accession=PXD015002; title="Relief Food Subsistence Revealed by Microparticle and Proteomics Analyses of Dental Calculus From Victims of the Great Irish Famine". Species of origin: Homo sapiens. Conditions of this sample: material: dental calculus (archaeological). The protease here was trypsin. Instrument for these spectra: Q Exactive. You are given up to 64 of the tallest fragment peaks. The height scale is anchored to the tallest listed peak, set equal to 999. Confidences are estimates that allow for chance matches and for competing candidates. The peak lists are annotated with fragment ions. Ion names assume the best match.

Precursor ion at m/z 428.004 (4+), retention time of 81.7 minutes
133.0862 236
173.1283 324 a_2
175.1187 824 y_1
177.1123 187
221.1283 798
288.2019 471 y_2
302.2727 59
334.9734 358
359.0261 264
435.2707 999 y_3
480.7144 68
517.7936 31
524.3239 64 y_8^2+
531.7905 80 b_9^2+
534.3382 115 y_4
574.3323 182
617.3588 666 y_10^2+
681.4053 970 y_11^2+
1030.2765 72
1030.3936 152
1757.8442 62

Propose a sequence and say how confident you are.
VTFKAN[+0.9840]RPFLVFIR (prob. 95%)

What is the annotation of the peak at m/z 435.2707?
The peak at m/z 435.2707 is the ion y_3, which here means the last 3 residues (FIR), charge 1+.

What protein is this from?
Antithrombin-III (SERPINC1, P01008), residues 432 to 445.